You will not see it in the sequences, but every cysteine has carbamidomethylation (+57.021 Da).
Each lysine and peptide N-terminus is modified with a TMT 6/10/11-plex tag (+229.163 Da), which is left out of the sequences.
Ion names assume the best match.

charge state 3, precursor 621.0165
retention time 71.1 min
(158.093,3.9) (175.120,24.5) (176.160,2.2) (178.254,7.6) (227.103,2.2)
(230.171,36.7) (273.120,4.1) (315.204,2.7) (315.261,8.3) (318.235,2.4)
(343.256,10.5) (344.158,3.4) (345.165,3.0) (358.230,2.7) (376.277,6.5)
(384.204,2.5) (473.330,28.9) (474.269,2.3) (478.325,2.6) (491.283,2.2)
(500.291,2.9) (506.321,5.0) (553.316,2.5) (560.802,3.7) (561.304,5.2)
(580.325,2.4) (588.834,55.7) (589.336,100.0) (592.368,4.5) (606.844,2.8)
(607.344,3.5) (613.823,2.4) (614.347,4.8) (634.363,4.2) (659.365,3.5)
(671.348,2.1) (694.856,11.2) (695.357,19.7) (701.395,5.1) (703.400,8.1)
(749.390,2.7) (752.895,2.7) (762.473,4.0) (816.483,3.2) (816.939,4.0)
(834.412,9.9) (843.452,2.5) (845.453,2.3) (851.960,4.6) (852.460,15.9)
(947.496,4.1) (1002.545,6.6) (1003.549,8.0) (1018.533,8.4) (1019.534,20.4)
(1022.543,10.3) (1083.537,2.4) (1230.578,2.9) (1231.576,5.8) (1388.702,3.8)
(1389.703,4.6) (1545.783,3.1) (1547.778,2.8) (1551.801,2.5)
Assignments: no ion series assigned
Best candidate: no reliable match
Measured neutral mass: 1860.028 Da

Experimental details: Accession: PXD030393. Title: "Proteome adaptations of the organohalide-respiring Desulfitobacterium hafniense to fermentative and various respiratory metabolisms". The sample under study is from Desulfitobacterium hafniense DCB-2. The sample: strain: DCB-2; material: cells; extract: OFF-Gel peptide fraction; fraction: 03. Proteolytic enzyme: trypsin. The instrument in this experiment was Orbitrap Fusion Lumos; ions were fragmented by HCD.